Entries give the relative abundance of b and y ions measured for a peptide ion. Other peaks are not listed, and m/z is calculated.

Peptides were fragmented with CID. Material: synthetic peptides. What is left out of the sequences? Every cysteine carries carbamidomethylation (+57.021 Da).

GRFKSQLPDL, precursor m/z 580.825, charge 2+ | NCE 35
214.130   30 <b2>
247.129   40 <y2>
344.182   560 <y3>
400.729   60 <y7++>
409.238   50 <b7++>
457.266   100 <y4>
457.764   110 <b8++>
489.293   110 <b4>
515.277   550 <b9++>
552.314   20 <y9++>
672.356   10 <y6>
704.384   130 <b6>
800.451   50 <y7>
817.468   1000 <b7>
947.520   20 <y8>

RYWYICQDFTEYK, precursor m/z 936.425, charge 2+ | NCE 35
310.176   200 <y2>
439.219   60 <y3>
506.251   60 <b3>
535.747   10 <b7++>
540.266   70 <y4>
593.261   20 <b8++>
666.795   40 <b9++>
669.314   200 <b4>
687.335   590 <y5>
717.319   50 <b10++>
781.840   60 <b11++>
782.398   530 <b5>
802.362   120 <y6>
858.374   10 <y12++>
863.372   20 <b12++>
930.420   10 <y7>
942.429   50 <b6>
1070.488   250 <b7>
1090.451   230 <y8>
1185.515   1000 <b8>
1203.535   80 <y9>
1332.583   190 <b9>
1366.598   50 <y10>
1433.631   140 <b10>
1552.678   30 <y11>
1562.673   670 <b11>
1715.741   20 <y12>
1725.737   170 <b12>

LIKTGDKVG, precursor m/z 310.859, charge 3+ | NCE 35
227.175   70 <b2>
228.663   20 <b4++>
288.653   100 <y6++>
303.203   50 <y3>
352.701   640 <y7++>
378.734   10 <b7++>
409.243   1000 <y8++>
418.230   40 <y4>
475.251   30 <y5>
576.299   70 <y6>

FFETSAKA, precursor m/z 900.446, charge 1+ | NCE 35
289.187   93 <y3>
295.144   349 <b2>
376.219   233 <y4>
424.187   349 <b3>
477.267   582 <y5>
525.234   512 <b4>
606.309   558 <y6>
612.266   349 <b5>
683.304   1000 <b6>
753.378   23 <y7>
811.398   674 <b7>